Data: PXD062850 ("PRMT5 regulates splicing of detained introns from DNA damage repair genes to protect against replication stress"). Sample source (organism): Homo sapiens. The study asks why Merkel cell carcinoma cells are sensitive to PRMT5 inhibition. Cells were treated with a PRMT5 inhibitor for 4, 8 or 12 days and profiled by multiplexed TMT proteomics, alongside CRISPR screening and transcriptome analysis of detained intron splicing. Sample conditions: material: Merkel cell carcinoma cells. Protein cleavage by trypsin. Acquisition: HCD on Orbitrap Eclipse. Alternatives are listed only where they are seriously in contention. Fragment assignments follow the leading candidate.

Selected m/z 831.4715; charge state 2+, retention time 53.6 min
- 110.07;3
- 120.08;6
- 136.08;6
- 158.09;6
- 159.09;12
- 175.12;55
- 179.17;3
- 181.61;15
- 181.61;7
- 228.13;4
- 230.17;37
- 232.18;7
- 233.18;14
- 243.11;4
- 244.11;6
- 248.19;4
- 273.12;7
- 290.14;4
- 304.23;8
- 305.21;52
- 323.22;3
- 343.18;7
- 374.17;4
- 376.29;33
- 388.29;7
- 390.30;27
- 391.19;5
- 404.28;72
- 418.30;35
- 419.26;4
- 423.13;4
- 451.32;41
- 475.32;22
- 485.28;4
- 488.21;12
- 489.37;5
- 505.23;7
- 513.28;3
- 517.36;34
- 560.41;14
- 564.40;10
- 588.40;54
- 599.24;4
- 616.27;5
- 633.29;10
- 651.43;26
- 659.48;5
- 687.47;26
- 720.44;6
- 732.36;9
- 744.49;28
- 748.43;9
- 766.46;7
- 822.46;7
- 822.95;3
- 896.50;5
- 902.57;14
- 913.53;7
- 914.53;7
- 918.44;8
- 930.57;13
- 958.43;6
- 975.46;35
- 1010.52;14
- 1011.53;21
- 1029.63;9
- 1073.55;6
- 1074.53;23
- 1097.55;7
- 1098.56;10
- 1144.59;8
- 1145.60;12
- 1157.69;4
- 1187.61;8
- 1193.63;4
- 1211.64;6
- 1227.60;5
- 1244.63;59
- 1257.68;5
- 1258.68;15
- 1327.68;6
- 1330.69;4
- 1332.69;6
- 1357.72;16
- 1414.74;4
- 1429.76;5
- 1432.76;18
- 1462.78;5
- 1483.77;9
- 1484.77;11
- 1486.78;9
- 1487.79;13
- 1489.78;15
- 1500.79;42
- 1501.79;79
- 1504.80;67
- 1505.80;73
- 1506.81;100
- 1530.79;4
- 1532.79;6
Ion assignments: 158.09 -> y1-NH3, 159.09 -> imm W, 175.12 -> y1, 273.12 -> y2-NH3, 290.14 -> y2, 305.21 -> whole tag, 343.18 -> int(VGW), 374.17 -> y3-NH3, 390.30 -> a1, 391.19 -> y3, 418.30 -> b1, 475.32 -> b2, 488.21 -> y4-NH3, 505.23 -> y4, 560.41 -> a3, 588.40 -> b3, 616.27 -> y5-NH3, 633.29 -> y5, 659.48 -> a4, 687.47 -> b4, 732.36 -> y6, 744.49 -> b5, 822.46 -> prec-H2O 2+, 822.95 -> prec-NH3 2+, 902.57 -> a6, 918.44 -> y7, 930.57 -> b6, 958.43 -> y8-NH3, 975.46 -> y8, 1029.63 -> b7, 1074.53 -> y9, 1157.69 -> b8, 1187.61 -> y10, 1227.60 -> y11-NH3, 1244.63 -> y11
Matches:
* [+304.2071]-LGLVGWVQNTDR (probable)
Modifications: a TMTpro tag on the N-terminus | Molecular formula: C68[13C]7H121N19[15N]2O21 | Intensity explained: 37% | Species: Homo sapiens